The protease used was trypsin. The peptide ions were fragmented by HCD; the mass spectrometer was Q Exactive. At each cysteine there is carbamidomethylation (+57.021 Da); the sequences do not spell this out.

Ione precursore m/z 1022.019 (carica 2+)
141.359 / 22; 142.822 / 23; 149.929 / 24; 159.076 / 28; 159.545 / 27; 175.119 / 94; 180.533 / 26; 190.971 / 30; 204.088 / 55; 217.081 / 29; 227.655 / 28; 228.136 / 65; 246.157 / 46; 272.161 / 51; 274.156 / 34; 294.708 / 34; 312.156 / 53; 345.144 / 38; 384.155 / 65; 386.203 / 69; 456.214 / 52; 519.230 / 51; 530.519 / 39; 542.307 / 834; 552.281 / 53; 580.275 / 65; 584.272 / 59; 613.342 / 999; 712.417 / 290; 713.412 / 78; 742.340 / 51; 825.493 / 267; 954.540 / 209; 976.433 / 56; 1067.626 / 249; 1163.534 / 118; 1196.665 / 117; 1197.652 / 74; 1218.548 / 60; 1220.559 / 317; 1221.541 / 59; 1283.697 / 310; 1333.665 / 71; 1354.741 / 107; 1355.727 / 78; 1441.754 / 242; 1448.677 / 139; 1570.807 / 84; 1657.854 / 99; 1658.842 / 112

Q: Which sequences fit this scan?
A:
#1 SALNSESASELELVAPAQAR - high

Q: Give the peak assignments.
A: 613.342 (y6), 542.307 (y5), 1283.697 (y12), 712.417 (y7), 825.493 (y8), 1067.626 (y10), 1441.754 (y14), 954.540 (y9), 1196.665 (y11), 1354.741 (y13), 1657.854 (y16), 175.119 (y1), 1570.807 (y15), 386.203 (b4), 228.136 (int LN), 1218.548 (b12), 584.272 (b6-H2O), 976.433 (b10), 456.214 (b5-NH3), 272.161 (b3), 742.340 (b8-H2O), 246.157 (y2), 217.081 (int SE), 159.076 (b2)

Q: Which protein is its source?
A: PEX5-related protein (Pex5l, Q8C437), residues 166 to 185.

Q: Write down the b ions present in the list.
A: b2, b3, b4, b10 and b12.

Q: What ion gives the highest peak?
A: Ion y6 is the peak at m/z 613.342: the last 6 residues (APAQAR), charge 1+.

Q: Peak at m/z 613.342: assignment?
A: Assignment for m/z 613.342: y6, i.e. the last 6 residues (APAQAR), charge 1+.